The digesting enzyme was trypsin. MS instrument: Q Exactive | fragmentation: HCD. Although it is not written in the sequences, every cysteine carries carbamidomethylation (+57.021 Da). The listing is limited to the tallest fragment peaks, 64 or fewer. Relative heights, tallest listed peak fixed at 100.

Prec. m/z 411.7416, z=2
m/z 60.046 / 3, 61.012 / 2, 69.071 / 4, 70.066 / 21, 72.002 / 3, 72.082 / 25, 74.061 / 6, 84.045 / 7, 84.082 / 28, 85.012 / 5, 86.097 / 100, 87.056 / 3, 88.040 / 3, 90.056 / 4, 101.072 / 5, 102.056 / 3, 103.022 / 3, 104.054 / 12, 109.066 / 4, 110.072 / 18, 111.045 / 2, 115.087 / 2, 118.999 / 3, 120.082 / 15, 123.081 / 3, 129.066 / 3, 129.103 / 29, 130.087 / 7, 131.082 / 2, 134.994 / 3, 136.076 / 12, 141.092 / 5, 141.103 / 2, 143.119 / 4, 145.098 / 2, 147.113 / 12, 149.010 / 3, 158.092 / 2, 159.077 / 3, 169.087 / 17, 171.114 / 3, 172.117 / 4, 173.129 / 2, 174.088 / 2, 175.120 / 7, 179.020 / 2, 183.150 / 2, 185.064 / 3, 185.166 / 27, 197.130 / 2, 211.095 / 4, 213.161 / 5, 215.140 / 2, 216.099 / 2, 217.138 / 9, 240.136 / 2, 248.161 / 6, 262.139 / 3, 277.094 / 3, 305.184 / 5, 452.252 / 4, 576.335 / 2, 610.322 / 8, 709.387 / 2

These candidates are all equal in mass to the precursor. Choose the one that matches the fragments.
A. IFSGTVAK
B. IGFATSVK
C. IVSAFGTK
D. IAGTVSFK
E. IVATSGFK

IVSAFGTK, labeled C. Looking at matched b and y ions, we get 2 for A, 3 for B, 7 for C, 2 for D and 4 for E.

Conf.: 99%
What each peak is:
86.10 Imm-L/I
129.10 y1-18
84.08 Imm-K-17
185.17 a2
72.08 Imm-V
120.08 Imm-F
147.11 y1
610.32 y6
130.09 y1-17
248.16 y2
74.06 Imm-T
213.16 b2
305.18 y3
452.25 y4
60.05 Imm-S
159.08 int SA
709.39 y7
131.08 int SA-28